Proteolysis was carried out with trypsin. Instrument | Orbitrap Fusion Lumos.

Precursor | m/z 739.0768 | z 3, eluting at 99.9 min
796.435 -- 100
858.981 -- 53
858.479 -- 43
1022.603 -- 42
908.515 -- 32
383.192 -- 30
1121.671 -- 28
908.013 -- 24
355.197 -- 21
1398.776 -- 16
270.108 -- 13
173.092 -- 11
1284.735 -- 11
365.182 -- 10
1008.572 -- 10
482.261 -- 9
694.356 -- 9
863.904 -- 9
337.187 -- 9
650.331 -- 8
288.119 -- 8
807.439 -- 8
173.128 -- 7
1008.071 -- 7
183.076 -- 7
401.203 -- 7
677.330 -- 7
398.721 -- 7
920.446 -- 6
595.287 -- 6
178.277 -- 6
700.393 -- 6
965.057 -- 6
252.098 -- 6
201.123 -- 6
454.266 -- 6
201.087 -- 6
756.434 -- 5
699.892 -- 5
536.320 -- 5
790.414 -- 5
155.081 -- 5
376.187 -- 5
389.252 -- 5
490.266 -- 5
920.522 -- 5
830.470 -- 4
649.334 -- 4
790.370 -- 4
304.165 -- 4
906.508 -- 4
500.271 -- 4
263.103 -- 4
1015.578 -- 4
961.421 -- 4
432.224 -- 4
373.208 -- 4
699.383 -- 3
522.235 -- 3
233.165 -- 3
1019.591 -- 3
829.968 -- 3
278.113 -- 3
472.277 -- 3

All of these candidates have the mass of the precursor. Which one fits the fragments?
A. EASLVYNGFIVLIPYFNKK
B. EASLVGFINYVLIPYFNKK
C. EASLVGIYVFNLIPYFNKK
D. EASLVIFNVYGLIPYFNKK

B
b and y ions matched: 14 for A, 19 for B, 14 for C and 13 for D.

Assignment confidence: 99%
Peak annotations: 389.252: y_3 | 536.320: y_4 | 699.383: y_5 | 796.435: y_6 | 398.721: y_6++ | 1022.603: y_8 | 1121.671: y_9 | 1284.735: y_10 | 1398.776: y_11 | 699.892: y_11++ | 756.434: y_12++ | 829.968: y_13++ | 858.479: y_14++ | 908.013: y_15++ | 1008.071: y_17++ | 201.087: b_2 | 288.119: b_3 | 401.203: b_4 | 500.271: b_5 | 183.076: b_2-H2O | 270.108: b_3-H2O | 383.192: b_4-H2O | 482.261: b_5-H2O | 173.092: a_2 | 373.208: a_4 | 472.277: a_5 | 173.128: int(SL-CO) | 201.123: int(SL) | 278.113: int(NY) | 304.165: int(VGF) | 432.224: int(GFIN) | 490.266: int(INYV) | 522.235: int(PYFN) | 650.331: int(PYFNK) | 700.393: y_11++ isotope | 830.470: y_13++ isotope | 858.981: y_14++ isotope | 908.515: y_15++ isotope | 1008.572: y_17++ isotope